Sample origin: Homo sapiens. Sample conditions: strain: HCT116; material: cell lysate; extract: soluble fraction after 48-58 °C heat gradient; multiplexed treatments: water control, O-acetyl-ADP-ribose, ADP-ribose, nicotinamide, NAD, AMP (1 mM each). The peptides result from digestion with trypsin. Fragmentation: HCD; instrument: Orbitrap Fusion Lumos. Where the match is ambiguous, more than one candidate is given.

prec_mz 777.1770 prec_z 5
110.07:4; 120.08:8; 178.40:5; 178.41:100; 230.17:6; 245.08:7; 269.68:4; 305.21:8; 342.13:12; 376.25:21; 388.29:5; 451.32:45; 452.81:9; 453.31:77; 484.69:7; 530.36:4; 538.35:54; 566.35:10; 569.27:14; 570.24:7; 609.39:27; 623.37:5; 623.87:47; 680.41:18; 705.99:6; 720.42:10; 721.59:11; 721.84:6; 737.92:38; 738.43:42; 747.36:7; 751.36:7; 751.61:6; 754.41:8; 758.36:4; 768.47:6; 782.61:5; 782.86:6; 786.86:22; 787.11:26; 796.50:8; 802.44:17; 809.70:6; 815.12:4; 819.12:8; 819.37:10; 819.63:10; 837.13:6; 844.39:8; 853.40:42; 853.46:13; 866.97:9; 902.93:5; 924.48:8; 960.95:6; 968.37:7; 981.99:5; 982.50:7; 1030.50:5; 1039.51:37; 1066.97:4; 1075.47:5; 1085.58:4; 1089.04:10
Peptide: [+304.2071]-APK[+304.2071]PEDIDEEDDDVPDLVENFDEASK[+304.2071] plus a calcium ion in place of two protons (+37.947 Da), site not determined 90%
Fragment annotation: 120.08 [Imm-F], 245.08 [int(ED)], 269.68 [y2 2+], 305.21 [cleaved tag], 342.13 [int(PED)], 376.25 [b1], 451.32 [y1], 453.31 [b3 2+], 530.36 [int(PK[+304.2071])], 538.35 [y2], 566.35 [b5 2+], 570.24 [int(PEDID)], 609.39 [y3], 623.87 [b6 2+], 680.41 [b7 2+], 720.42 [y4-H2O], 737.92 [b8 2+], 738.43 [y4], 747.36 [y10 2+], 802.44 [b9 2+], 844.39 [y12-H2O 2+], 853.40 [y12 2+], 853.46 [y5], 866.97 [b10 2+], 902.93 [y13 2+], 924.48 [b11 2+], 981.99 [b12 2+], 982.50 [b12 2+ M+1], 1030.50 [b13-H2O 2+], 1039.51 [b13 2+], 1075.47 [y16 2+], 1089.04 [b14 2+]